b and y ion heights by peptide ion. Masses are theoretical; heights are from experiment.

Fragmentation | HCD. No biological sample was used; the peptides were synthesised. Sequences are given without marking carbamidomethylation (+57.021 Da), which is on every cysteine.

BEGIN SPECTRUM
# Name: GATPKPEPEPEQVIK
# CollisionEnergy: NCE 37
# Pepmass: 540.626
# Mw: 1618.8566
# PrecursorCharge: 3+
m/z	norm. int. (%)	Ion
129.0659	17	b(2)
147.1128	20	y(1)
228.1343	7	b(5)^2
230.1135	19	b(3)
260.1969	14	y(2)
327.1663	4	b(4)
357.2133	30	y(6)^2
359.2653	9	y(3)
454.2296	56	b(9)^2
487.3239	15	y(4)
616.3665	19	y(5)
647.3561	3	y(11)^2
681.3566	29	b(7)
713.4192	100	y(6)
842.4618	4	y(7)
907.4520	3	b(9)
939.5146	16	y(8)
1165.6100	10	y(10)
END SPECTRUM

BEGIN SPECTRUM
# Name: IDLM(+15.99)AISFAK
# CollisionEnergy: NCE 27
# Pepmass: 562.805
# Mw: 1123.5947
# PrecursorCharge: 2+
m/z	norm. int. (%)	Ion
147.1128	16	y(1)
218.1499	9	y(2)
229.1183	48	b(2)
342.2024	18	b(3)
365.2183	10	y(3)
392.2071	5	y(7)^2
448.7491	100	y(8)^2
452.2504	41	y(4)
489.2378	15	b(4)
506.2626	6	y(9)^2
560.2748	14	b(5)
565.3344	28	y(5)
636.3715	73	y(6)
673.3589	8	b(6)
783.4069	60	y(7)
896.4910	62	y(8)
978.4965	3	b(9)
1011.5179	86	y(9)
END SPECTRUM

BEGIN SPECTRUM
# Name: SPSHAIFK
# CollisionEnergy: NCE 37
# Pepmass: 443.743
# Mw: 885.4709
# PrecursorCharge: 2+
m/z	norm. int. (%)	Ion
147.1128	100	y(1)
185.0921	41	b(2)
240.6137	3	b(5)^2
272.1241	4	b(3)
294.1812	68	y(2)
308.1843	18	y(5)^2
351.7003	12	y(6)^2
400.2267	25	y(7)^2
407.2653	23	y(3)
478.3024	35	y(4)
480.2201	54	b(5)
593.3042	15	b(6)
615.3613	24	y(5)
702.3933	38	y(6)
799.4461	3	y(7)
END SPECTRUM

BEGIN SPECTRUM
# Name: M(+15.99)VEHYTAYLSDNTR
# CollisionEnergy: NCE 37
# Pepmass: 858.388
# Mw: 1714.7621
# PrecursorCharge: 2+
m/z	norm. int. (%)	Ion
175.1190	19	y(1)
247.1111	25	b(2)
276.1666	9	y(2)
376.1537	25	b(3)
390.2096	62	y(3)
505.2365	6	y(4)
513.2126	16	b(4)
592.2686	20	y(5)
670.8151	10	y(11)^2
705.3526	19	y(6)
868.4159	38	y(7)
939.4531	45	y(8)
1040.5007	100	y(9)
1203.5641	86	y(10)
1340.6229	29	y(11)
1469.6655	10	y(12)
END SPECTRUM

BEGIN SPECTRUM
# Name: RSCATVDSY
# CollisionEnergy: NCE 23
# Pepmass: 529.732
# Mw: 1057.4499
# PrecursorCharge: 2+
m/z	norm. int. (%)	Ion
182.0812	100	y(1)
244.1404	2	b(2)
269.1132	91	y(2)
288.6316	3	b(5)^2
338.1658	5	b(6)^2
384.1401	29	y(3)
395.6793	19	b(7)^2
404.1711	5	b(3)
439.1953	33	b(8)^2
475.2082	19	b(4)
483.2086	6	y(4)
576.2559	46	b(5)
584.2562	4	y(5)
655.2933	1	y(6)
675.3243	91	b(6)
790.3512	96	b(7)
815.3240	1	y(7)
877.3832	83	b(8)
END SPECTRUM

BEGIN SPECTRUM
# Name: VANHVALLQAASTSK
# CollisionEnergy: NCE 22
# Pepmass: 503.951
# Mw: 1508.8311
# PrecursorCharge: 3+
m/z	norm. int. (%)	Ion
147.1128	1	y(1)
171.1128	2	b(2)
234.1448	2	y(2)
247.1345	1	y(5)^2
261.1452	1	b(5)^2
282.6530	5	y(6)^2
296.6637	3	b(6)^2
335.1925	4	y(3)
346.6823	20	y(7)^2
353.2057	12	b(7)^2
403.2243	17	y(8)^2
409.7478	30	b(8)^2
422.2146	19	b(4)
422.2245	19	y(4)
459.7664	10	y(9)^2
473.7771	45	b(9)^2
493.2617	44	y(5)
495.2849	4	y(10)^2
509.2956	21	b(10)^2
521.2831	5	b(5)
544.8142	3	b(11)^2
544.8192	3	y(11)^2
564.2988	100	y(6)
588.3302	1	b(12)^2
592.3202	20	b(6)
670.3701	6	y(13)^2
692.3574	71	y(7)
705.4042	86	b(7)
705.8886	6	y(14)^2
805.4414	8	y(8)
818.4883	39	b(8)
918.5255	2	y(9)
946.5469	6	b(9)
989.5626	1	y(10)
1017.5840	1	b(10)
END SPECTRUM

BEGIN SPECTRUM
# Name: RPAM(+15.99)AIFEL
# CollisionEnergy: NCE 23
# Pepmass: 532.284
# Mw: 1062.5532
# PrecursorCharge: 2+
m/z	norm. int. (%)	Ion
132.1019	35	y(1)
236.6205	1	b(4)^2
254.1611	2	b(2)
261.1445	20	y(2)
272.1390	3	b(5)^2
325.1983	2	b(3)
328.6811	20	b(6)^2
402.2153	34	b(7)^2
408.2129	23	y(3)
466.7366	79	b(8)^2
472.2337	5	b(4)
521.2970	1	y(4)
543.2708	13	b(5)
656.3549	100	b(6)
803.4233	78	b(7)
932.4658	61	b(8)
END SPECTRUM

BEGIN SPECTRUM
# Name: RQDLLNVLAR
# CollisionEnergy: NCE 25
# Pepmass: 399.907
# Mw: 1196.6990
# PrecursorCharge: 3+
m/z	norm. int. (%)	Ion
175.1190	8	y(1)
180.1237	1	y(3)^2
200.6006	1	b(3)^2
229.6579	1	y(4)^2
246.1561	19	y(2)
257.1426	2	b(4)^2
285.1670	2	b(2)
286.6794	1	y(5)^2
313.6847	3	b(5)^2
359.2401	39	y(3)
370.7061	1	b(6)^2
400.1939	100	b(3)
420.2403	1	b(7)^2
458.3085	19	y(4)
512.3009	1	b(9)^2
513.2780	63	b(4)
572.3515	39	y(5)
626.3621	19	b(5)
685.4355	2	y(6)
740.4050	24	b(6)
839.4734	2	b(7)
END SPECTRUM

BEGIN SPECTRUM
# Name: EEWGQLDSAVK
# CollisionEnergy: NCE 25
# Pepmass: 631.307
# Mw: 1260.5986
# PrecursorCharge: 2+
m/z	norm. int. (%)	Ion
147.1128	19	y(1)
246.1812	7	y(2)
259.0925	29	b(2)
317.2183	6	y(3)
404.2504	16	y(4)
409.2243	1	y(8)^2
445.1718	6	b(3)
502.1932	4	b(4)
502.2640	68	y(9)^2
519.2773	33	y(5)
566.7853	1	y(10)^2
630.2518	3	b(5)
632.3614	59	y(6)
760.4199	27	y(7)
817.4414	100	y(8)
1003.5208	65	y(9)
1016.4319	1	b(9)
1115.5004	1	b(10)
1132.5634	1	y(10)
END SPECTRUM